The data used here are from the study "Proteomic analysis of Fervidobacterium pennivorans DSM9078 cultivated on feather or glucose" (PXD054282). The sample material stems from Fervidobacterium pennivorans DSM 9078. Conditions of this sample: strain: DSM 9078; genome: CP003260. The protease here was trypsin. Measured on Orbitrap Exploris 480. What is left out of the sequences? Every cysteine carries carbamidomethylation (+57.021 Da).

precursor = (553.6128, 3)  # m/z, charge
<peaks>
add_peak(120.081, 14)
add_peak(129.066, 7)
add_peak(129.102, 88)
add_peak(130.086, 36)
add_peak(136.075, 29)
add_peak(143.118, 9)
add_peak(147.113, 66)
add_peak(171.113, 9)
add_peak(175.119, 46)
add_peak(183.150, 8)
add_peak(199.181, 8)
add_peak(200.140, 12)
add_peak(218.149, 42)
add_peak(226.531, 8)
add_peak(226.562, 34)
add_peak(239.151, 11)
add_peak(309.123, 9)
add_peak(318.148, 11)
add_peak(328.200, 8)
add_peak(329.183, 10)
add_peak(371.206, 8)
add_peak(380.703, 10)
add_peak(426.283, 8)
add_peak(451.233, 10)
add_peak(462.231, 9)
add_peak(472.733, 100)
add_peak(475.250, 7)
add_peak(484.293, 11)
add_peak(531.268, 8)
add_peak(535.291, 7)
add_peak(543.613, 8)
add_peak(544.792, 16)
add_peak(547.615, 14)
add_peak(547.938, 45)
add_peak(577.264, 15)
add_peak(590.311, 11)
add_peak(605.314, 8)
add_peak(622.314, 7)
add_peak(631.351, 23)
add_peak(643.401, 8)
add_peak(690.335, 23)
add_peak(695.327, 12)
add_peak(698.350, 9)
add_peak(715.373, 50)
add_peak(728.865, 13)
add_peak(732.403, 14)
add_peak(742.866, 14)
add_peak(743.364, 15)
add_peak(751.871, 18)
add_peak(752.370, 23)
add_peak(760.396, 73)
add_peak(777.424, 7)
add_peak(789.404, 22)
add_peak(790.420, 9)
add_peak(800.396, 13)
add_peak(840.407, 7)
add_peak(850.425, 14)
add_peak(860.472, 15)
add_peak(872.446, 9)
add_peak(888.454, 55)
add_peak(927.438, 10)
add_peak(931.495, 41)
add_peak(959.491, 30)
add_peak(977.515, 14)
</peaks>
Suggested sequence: RLGVSSDSSYRFER, probability 90%
Modified residues: none | Calculated mass: 1657.8172 Da | Explained intensity: 33% | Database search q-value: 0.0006 | From protein: Phenylalanine--tRNA ligase beta subunit (pheT, H9UCZ5) | Protein positions: 344-357 | Measured neutral mass: 1657.817 Da
Identified fragments: {"472.733": "y_7^2", "715.373": "b_7", "175.119": "y_1", "547.938": "parent-NH3^3", "136.075": "imm Y", "752.370": "y_5-H2O", "751.871": "y_13^2", "743.364": "y_13-NH3^2", "742.866": "b_13^2", "120.081": "imm F", "547.615": "parent-H2O^3", "695.327": "y_12^2", "590.311": "y_4-NH3", "451.233": "y_3", "927.438": "y_7-NH3", "698.350": "b_7-NH3", "426.283": "b_4", "840.407": "y_6-NH3"}